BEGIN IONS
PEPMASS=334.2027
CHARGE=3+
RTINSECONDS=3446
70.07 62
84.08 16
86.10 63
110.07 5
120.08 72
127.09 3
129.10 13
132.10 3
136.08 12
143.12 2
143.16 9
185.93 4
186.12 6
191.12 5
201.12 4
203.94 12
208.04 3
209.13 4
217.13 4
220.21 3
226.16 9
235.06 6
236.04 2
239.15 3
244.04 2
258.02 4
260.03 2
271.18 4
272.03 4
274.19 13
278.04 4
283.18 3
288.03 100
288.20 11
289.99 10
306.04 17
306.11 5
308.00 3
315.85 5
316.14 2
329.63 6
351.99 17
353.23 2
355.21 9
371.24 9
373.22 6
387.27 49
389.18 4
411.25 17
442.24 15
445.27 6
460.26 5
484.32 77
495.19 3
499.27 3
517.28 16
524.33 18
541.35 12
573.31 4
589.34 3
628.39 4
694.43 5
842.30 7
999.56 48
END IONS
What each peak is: {"132.10": "y1", "288.20": "y2", "387.27": "y3", "484.32": "y4", "541.35": "y5", "271.18": "y5^2+", "226.16": "b2", "373.22": "b3", "460.26": "b4", "517.28": "b5", "209.13": "b2-17", "355.21": "b3-18", "442.24": "b4-18", "499.27": "b5-18", "389.18": "PFSG internal", "70.07": "immonium P", "84.08": "immonium K-17", "86.10": "immonium L/I", "120.08": "immonium F"}
Proposed peptide: KPFSGPVRL
Match probability: 99%
Chemical formula: C47H77N13O11
Theoretical neutral mass: 999.5866 Da
Precursor error: -0.3 ppm
Share of listed intensity explained: 51%
Taxon: Homo sapiens
Measured neutral mass: 999.586 Da
Order taken from the database: K1-P2

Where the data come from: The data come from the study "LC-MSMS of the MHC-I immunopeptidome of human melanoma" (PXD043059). Sample species: Homo sapiens. No protease was used to prepare these peptides. Spectrometer: orbitrap.